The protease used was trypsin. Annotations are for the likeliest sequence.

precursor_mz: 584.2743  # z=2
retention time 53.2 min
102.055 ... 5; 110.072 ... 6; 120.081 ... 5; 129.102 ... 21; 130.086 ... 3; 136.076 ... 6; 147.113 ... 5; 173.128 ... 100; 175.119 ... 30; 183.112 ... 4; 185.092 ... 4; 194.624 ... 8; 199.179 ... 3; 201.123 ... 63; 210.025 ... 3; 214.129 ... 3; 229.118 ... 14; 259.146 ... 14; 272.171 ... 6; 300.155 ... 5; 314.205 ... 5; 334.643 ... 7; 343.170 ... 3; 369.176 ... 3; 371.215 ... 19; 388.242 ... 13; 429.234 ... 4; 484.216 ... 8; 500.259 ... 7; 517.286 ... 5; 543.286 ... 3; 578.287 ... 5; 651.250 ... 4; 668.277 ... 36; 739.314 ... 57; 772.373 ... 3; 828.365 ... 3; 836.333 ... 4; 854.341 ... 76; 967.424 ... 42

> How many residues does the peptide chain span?
It contains 10 residues.

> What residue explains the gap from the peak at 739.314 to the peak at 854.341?
Here the gap is 115.027, a match for aspartate (D) with its residue mass of 115.027.

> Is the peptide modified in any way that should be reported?
Yes. To be listed: trioxidation on C6.

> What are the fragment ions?
102.06  imm E
173.13  a2
175.12  y1
183.11  b2-H2O
201.12  b2
214.13  int(GR)
229.12  int(LD)
300.16  int(LDA)
314.21  b3
334.64  y5++
343.17  int(EGR)
371.22  y3-NH3
388.24  y3
429.23  b4
484.22  y8++
500.26  y4-NH3
517.29  y4
651.25  y5-NH3
668.28  y5
739.31  y6
836.33  y7-H2O
854.34  y7
967.42  y8

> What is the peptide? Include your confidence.
1. SLLDAC[Trioxidation]EGRR, 0.90

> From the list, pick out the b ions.
b2, b3 and b4.

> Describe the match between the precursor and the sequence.
The m/z calculates to 584.2748, so the error is -0.8 ppm.

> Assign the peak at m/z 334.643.
The peak at m/z 334.643 comes from y5++, that is, the last 5 residues (CEGRR), charge 2+.